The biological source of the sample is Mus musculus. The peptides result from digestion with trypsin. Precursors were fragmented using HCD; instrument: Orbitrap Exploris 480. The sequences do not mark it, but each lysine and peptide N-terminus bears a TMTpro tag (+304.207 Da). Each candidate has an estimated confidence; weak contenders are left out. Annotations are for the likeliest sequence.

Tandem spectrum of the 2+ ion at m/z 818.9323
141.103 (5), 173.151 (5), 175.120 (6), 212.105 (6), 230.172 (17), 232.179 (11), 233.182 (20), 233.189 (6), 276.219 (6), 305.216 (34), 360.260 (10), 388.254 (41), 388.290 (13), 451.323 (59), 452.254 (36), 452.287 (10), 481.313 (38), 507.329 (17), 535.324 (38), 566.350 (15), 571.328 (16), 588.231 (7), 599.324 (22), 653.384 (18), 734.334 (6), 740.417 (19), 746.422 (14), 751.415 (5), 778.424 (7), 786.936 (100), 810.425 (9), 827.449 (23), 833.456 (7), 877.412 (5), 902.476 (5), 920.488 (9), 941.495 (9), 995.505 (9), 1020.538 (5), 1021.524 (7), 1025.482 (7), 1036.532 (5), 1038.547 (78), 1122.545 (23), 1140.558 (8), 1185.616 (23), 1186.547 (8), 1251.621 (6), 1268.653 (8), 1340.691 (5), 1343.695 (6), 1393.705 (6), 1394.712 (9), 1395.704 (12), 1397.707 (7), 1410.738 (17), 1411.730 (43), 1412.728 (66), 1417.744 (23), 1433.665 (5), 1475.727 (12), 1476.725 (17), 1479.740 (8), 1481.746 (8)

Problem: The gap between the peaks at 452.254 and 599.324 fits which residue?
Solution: The residue mass of phenylalanine (F) is 147.068, which matches the gap of 147.070.

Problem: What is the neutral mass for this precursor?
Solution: In daltons, 1635.850, from (m/z − 1.00728) × 2.

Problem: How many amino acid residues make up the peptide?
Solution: Its length is 9 residues.

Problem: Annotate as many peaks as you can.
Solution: 305.216: cleaved tag, 451.323: y1, 452.254: b1, 535.324: b2-CH4SO, 566.350: y2, 571.328: a2, 588.231: internal PNSSSD, 599.324: b2, 653.384: y3, 740.417: y4, 746.422: b4-CH4SO, 786.936: precursor-CH4SO++, 810.425: b4, 827.449: y5, 833.456: b5-CH4SO, 920.488: b6-CH4SO, 941.495: y6, 1020.538: y7-H2O, 1021.524: y7-NH3, 1038.547: y7, 1122.545: b8-CH4SO, 1185.616: y8, 1186.547: b8

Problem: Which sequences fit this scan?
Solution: M(+15.99)FPNSSSDK, firm

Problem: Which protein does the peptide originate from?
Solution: SLIT-ROBO Rho GTPase-activating protein 3 (Srgap3, Q812A2), residues 1087 to 1095.

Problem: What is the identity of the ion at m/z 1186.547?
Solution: The m/z 1186.547 peak is b8, meaning the first 8 residues (MFPNSSSD), charge 1+.

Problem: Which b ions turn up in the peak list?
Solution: b1, b2, b4 and b8.

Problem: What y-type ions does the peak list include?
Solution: y1, y2, y3, y4, y5, y6, y7 and y8.